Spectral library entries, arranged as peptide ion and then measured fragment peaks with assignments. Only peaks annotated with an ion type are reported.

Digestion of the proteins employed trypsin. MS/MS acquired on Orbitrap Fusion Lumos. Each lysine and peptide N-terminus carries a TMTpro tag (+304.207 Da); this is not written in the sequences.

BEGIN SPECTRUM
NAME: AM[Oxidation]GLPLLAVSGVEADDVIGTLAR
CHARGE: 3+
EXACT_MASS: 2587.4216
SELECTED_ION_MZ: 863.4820
m/e I Ion
183.148 76 internal LP-CO
211.143 74 internal LP
246.156 39 y2
324.228 120 internal LPL
359.239 51 y3
395.263 90 internal PLLA
460.285 82 y4
517.306 140 y5
580.307 163 b3
629.389 67 b4-CH4SO
630.391 117 y6
665.395 88 a4
693.390 1000 b4
729.458 121 y7
839.532 51 b6-CH4SO
844.481 161 y8
903.525 349 b6
959.512 128 y9
1016.609 75 b7
1030.551 172 y10
1087.649 90 b8
1159.589 235 y11
1258.665 98 y12
1315.679 167 y13
1402.711 266 y14
END SPECTRUM
Certainty: 99%

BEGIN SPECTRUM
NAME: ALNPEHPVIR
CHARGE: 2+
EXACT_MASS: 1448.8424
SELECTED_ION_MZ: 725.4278
m/e I Ion
175.119 206 y1
271.176 81 y2-NH3
305.214 74 cleaved tag
348.256 143 a1
376.251 512 b1
467.297 173 y4-NH3
483.770 162 b6++
484.323 416 y4
489.336 197 b2
532.296 92 b7++
581.828 154 b8++
603.377 596 b3
604.357 134 y5-NH3
621.381 1000 y5
638.371 175 b9++
716.915 378 precursor-NH3++
829.472 518 b5
830.455 104 y7-NH3
847.474 595 y7
938.539 174 a6
944.496 134 y8-NH3
961.523 247 y8
966.534 266 b6
1074.600 470 y9
END SPECTRUM
Certainty: 99%